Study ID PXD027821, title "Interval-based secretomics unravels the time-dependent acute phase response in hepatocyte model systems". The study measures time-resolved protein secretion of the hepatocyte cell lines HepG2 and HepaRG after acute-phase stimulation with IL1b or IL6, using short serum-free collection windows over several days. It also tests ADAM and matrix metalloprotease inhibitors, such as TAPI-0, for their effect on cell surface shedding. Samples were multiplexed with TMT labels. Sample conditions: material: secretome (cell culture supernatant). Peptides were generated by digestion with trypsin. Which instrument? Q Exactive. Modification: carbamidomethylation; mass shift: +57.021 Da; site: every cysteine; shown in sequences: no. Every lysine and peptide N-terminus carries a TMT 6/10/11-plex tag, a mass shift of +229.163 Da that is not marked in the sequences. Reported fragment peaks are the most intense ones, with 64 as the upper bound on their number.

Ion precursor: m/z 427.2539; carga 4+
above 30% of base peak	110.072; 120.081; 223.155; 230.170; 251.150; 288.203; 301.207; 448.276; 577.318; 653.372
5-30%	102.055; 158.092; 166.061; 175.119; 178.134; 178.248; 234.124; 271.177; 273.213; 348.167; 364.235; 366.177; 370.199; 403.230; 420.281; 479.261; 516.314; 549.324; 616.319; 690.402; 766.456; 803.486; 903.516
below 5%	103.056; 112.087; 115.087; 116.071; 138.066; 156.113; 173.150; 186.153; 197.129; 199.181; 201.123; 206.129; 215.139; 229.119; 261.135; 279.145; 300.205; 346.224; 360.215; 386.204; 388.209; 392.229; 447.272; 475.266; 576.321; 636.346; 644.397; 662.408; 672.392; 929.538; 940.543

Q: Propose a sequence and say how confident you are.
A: AFELLHLHLDLR
Confidence in the match: secure

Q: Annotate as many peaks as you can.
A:
y1+	175.119
y2+	288.203
y3+	403.230
y4+	516.314
y5+	653.372
y6+	766.456
y7+	903.516
b1+	301.207
b2+	448.276
b3+	577.318
b4+	690.402
b5+	803.486
b6+	940.543
y1-NH3+	158.092
y2-NH3+	271.177
y3-NH3+	386.204
y5-NH3+	636.346
b4-H2O+	672.392
a1+	273.213
a2+	420.281
a3+	549.324
a4+	662.408
internal LD-CO	201.123
internal LH-CO	223.155
internal LD	229.119
internal LH	251.150
internal LLH	364.235
internal HLD	366.177
internal HLH	388.209
internal LHLD	479.261
imm E	102.055
imm H	110.072
imm R-NH3	112.087
imm F	120.081
whole tag	230.170

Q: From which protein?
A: Aminopeptidase B (RNPEP, Q9H4A4), residues 33 to 44.

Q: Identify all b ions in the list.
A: b1, b2, b3, b4, b5 and b6.

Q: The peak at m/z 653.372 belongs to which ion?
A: The ion observed at m/z 653.372 is y5+. It represents the last 5 residues (HLDLR), charge 1+.